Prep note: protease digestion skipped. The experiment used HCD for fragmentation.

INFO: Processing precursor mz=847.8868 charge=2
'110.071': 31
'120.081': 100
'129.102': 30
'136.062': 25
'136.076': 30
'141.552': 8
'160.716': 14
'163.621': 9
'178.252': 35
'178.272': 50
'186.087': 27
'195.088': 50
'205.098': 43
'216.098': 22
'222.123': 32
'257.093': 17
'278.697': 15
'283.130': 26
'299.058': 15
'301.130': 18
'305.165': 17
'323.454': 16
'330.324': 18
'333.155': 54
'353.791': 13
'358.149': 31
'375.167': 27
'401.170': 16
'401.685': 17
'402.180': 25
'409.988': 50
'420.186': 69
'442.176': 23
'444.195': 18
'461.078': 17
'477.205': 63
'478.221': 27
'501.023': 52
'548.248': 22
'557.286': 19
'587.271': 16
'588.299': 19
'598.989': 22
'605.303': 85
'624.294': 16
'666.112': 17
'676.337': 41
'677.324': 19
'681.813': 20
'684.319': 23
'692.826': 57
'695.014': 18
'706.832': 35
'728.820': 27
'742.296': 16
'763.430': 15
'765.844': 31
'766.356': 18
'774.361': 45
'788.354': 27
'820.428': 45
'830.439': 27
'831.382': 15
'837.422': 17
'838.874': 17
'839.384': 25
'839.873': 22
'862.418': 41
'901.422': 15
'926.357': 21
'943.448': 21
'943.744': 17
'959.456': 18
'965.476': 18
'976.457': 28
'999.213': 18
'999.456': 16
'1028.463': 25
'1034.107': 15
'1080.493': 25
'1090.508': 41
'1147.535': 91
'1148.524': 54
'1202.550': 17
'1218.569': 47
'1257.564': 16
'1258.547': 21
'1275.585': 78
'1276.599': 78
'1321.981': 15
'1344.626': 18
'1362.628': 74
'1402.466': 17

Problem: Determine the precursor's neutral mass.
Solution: 1693.759 Da, i.e. (m/z − 1.00728) × 2.

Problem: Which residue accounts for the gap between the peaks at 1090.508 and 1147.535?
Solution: Delta = 57.027; match: glycine (G) (residue mass 57.021).

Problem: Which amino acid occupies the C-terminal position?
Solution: That is threonine (T).

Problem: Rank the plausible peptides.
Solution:
  FGQSGAGNNWAKGHYT [99%]

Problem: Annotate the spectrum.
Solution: y2 = 283.13, y5 = 605.30, y6 = 676.34, y7 = 862.42, y8 = 976.46, y9 = 1090.51, y10 = 1147.54, y13 = 1362.63, y13²⁺ = 681.81, y15²⁺ = 774.36, b2 = 205.10, b3 = 333.16, b4 = 420.19, b5 = 477.21, b6 = 548.25, b12 = 1218.57, b13 = 1275.59, b14²⁺ = 706.83, b15²⁺ = 788.35, y8-NH3 = 959.46, y13-H2O = 1344.63, y15-NH3²⁺ = 765.84, b4-H2O = 402.18, b13-H2O = 1257.56, b13-NH3 = 1258.55, a3 = 305.17, precursor-H2O²⁺ = 838.87, precursor-NH3²⁺ = 839.38, internal GQ = 186.09, internal GH = 195.09, internal QS = 216.10, internal NW = 301.13, internal GHY = 358.15, imm H = 110.07, imm F = 120.08, imm Y = 136.08, b13 13C = 1276.60

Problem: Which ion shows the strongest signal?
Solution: m/z: 120.081 | Ion: imm F | Description: the immonium ion of phenylalanine

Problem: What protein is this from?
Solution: Tubulin beta-3 chain (TUBB3, Q13509), residues 92 to 107; number of other genes with the same peptide: 5.

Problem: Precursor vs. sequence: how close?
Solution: -0.4 ppm, based on a calculated m/z of 847.8871.

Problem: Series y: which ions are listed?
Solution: y2, y5, y6, y7, y8, y9, y10, y13 and y15.